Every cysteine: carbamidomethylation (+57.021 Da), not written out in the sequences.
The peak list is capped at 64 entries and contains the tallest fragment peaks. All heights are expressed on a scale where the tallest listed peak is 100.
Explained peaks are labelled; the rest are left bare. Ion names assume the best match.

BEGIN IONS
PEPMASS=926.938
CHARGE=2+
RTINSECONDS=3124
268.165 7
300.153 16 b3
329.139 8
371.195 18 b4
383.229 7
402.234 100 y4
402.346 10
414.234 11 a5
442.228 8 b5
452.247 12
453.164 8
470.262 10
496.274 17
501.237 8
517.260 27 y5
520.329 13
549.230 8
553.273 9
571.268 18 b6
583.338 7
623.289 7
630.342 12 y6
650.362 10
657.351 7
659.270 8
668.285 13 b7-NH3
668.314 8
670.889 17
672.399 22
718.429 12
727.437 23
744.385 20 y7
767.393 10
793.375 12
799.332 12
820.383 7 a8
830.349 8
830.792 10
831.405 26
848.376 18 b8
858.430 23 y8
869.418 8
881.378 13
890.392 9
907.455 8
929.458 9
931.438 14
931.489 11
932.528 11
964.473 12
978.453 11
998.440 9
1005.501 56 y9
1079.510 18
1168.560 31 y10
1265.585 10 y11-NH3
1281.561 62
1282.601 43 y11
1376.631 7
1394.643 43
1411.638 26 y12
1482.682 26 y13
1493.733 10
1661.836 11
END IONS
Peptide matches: {"GLEAAENYFNNLDPSAK": 0.99}
Modified residues: none; Monoisotopic mass: 1851.8639 Da; Bonds covered: 11 of 16; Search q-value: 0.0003; Observed mass: 1851.861 Da; Order not fixed by the main ion series: G1-E3, P14-K17

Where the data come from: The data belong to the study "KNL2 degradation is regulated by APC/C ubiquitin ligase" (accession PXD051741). The material is from Arabidopsis thaliana. Experimental condition: extract: IgG bead affinity purification, in-gel tryptic digest. Protein cleavage by trypsin. The instrument used was maXis.